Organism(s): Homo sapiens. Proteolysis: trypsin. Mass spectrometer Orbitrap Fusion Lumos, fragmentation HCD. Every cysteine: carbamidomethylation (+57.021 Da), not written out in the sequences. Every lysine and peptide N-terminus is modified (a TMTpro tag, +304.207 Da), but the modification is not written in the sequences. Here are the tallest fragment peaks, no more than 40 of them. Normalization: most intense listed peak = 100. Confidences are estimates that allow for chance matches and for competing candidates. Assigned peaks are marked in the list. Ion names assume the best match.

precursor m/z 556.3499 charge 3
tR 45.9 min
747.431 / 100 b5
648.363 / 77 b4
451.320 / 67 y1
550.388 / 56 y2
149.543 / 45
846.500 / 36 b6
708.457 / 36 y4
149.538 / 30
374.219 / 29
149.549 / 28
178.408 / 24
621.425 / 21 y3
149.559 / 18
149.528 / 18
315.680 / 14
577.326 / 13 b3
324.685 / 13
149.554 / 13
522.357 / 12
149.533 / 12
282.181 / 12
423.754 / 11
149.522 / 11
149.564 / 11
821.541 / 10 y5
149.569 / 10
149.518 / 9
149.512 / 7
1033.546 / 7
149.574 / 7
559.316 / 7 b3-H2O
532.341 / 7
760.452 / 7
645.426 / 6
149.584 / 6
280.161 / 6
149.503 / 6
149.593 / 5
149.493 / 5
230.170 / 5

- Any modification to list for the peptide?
  None to report.

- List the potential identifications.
  1. ANSAVVLSAVK: 0.99

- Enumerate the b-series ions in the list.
  b3, b4, b5 and b6.

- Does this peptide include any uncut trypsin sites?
  No missed cleavages.